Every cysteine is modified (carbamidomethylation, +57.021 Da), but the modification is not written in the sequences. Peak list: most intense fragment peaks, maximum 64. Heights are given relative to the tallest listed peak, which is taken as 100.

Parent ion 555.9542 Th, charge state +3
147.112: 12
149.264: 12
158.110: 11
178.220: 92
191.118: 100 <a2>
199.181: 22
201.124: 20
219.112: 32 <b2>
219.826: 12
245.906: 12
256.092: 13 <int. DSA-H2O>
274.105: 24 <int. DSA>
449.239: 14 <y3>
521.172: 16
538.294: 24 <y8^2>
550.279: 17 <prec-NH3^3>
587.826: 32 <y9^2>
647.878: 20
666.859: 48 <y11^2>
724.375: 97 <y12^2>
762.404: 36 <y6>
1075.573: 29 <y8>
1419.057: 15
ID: AFDSAVAK[GG]ALEHHR, good, 90%
Elemental formula: C72H112N24O22; Precursor mass error: +1.5 ppm; Intensity explained: 66%; Bond coverage: 6 of 13; Source protein: MICOS complex subunit MIC60 (IMMT, Q16891); Protein's organism: Homo sapiens; Residues the ladder does not order: A1-F2, S4-A5, A7-K8, A9-E11, H12-R14

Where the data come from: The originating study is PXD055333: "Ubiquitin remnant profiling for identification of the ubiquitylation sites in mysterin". Taxonomy: Homo sapiens. Recorded for this sample: strain: HEK293T; material: cells; genotype: mysterin RING finger and RZ finger mutant (H4014N/H4509A) overexpression; extract: K-ε-GG ubiquitin remnant peptide enrichment. Proteolytic enzyme: trypsin. Acquisition details: instrument Orbitrap Fusion Lumos, fragmentation HCD.